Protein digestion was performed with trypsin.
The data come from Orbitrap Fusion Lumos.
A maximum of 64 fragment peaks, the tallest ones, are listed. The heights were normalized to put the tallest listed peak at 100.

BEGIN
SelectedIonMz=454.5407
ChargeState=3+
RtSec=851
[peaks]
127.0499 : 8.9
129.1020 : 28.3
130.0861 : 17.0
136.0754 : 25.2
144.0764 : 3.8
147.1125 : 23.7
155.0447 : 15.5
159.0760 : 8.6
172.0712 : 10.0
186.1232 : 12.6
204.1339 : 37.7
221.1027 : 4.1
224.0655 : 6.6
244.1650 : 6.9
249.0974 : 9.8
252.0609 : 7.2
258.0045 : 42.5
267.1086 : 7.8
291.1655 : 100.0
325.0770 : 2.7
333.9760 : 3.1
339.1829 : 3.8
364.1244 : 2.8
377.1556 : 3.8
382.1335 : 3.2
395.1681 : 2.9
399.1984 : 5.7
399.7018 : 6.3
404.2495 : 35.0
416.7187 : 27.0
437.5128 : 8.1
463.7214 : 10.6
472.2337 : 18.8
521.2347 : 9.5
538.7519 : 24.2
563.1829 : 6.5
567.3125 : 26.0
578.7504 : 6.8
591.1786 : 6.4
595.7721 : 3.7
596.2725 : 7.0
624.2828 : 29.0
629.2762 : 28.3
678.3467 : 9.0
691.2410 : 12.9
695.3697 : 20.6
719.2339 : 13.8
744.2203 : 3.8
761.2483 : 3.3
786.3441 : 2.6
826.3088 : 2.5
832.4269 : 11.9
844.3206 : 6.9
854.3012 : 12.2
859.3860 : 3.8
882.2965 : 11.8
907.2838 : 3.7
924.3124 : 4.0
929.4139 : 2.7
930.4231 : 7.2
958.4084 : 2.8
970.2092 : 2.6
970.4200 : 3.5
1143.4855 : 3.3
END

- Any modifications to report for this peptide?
  No modification to report.

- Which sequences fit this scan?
  NGNDEHQYISGK
Probability correct: 99%
Not ruled out: none close

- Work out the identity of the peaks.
  147.1125: y1, 204.1339: y2, 291.1655: y3, 404.2495: y4, 567.3125: y5, 695.3697: y6, 832.4269: y7, 416.7187: y7^2+, 538.7519: y9^2+, 595.7721: y10^2+, 624.2828: y11^2+, 172.0712: b2, 129.1020: y1-H2O, 130.0861: y1-NH3, 186.1232: y2-H2O, 678.3467: y6-NH3, 339.1829: y6-H2O^2+, 472.2337: y8-H2O^2+, 155.0447: b2-NH3, 144.0764: a2, 249.0974: int. EH-H2O, 267.1086: int. EH, 364.1244: int. DEH-H2O, 377.1556: int. EHQ-H2O, 382.1335: int. DEH, 395.1681: int. EHQ, 136.0754: Y immonium

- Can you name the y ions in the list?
  y1, y2, y3, y4, y5, y6, y7, y9, y10 and y11.

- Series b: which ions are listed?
  b2.

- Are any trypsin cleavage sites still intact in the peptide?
  Missed sites: 0.